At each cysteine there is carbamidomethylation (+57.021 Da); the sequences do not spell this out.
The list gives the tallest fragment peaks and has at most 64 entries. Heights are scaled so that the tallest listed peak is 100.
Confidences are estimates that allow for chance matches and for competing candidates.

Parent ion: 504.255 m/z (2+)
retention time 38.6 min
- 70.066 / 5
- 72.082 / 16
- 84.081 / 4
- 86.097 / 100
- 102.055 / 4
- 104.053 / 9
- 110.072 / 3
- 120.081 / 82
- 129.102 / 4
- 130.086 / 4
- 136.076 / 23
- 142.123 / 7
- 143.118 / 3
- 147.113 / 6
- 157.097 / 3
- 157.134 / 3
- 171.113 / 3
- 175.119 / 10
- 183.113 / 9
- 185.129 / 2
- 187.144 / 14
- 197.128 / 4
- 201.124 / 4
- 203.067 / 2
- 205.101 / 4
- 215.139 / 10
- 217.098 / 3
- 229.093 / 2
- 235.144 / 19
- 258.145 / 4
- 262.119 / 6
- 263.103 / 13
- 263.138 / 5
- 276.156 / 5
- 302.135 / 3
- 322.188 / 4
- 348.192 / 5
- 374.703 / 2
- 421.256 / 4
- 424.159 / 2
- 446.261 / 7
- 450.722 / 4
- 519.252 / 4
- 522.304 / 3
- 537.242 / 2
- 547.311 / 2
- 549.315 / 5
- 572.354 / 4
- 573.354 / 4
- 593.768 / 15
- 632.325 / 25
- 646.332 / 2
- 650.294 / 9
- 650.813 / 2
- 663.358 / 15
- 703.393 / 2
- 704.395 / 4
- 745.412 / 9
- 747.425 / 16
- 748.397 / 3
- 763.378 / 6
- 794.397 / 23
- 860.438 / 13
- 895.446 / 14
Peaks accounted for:
  147.113 y(1)
  276.156 y(2)
  446.261 y(4)
  632.325 y(6)
  745.412 y(7)
  860.438 y(8)
  263.103 b(2)
  129.102 y(1)-H2O
  130.086 y(1)-NH3
  258.145 y(2)-H2O
  348.192 a(3)
  143.118 LG-CO internal
  171.113 LG internal
  84.081 imm. K-NH3
  86.097 imm. L/I
  102.055 imm. E
  120.081 imm. F
Candidate: FN[Deamidated]LGEGIEK, secure, 99%
PTMs: deamidation on N2
Molecular formula: C45H70N10O16
Monoisotopic mass: 1006.4971 Da
Matched intensity: 48%
Backbone bonds with an ion: 6 of 8
Taxon: Synechocystis sp.
Precursor neutral mass: 1006.495 Da
Residues the ladder does not order: G4-E5, G6-I7

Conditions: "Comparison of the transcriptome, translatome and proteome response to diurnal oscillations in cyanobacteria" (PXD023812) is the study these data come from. In terms of species, the sample is from Synechocystis sp. PCC 6803 substr. GT-I. Digested with trypsin. Instrument and fragmentation method: Q Exactive HF, HCD.